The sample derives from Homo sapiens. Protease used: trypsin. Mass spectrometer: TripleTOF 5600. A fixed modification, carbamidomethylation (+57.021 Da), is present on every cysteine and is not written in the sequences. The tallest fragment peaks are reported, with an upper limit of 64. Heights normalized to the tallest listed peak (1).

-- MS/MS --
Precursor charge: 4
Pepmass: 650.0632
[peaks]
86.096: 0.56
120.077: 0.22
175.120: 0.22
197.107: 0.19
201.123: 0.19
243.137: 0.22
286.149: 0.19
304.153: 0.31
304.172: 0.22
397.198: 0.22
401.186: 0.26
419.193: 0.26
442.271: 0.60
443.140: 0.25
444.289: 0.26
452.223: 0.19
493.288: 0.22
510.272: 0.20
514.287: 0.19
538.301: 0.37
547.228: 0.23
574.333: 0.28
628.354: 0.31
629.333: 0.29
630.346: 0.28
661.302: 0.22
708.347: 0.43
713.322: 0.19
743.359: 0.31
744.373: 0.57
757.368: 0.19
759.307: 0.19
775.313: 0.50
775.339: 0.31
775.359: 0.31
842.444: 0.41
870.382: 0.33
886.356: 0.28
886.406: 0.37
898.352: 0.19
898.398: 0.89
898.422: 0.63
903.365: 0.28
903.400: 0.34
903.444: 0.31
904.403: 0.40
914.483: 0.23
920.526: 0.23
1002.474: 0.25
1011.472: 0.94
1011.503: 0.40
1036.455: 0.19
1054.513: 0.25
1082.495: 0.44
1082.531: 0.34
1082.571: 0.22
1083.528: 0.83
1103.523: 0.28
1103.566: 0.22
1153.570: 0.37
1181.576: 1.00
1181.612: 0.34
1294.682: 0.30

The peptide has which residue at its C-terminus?
Arginine, R.

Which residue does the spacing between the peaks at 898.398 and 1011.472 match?
Peak-to-peak difference 113.074; matches leucine or isoleucine (L/I), residue mass 113.084.

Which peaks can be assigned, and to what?
175.120: y1, 419.193: y3, 661.302: y5, 775.339: y6, 903.400: y7, 1002.474: y8, 1103.523: y9, 443.140: b4, 898.398: b8, 1011.472: b9, 1082.495: b10, 1181.576: b11, 1294.682: b12, 286.149: y2-H2O, 401.186: y3-H2O, 886.356: y7-NH3, 903.444: b17-NH3++, 86.096: imm(L/I)

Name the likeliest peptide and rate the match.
{"[Gln->pyro-Glu]-QTDDLRGEIAVLEATVQNNQDER": "90%"}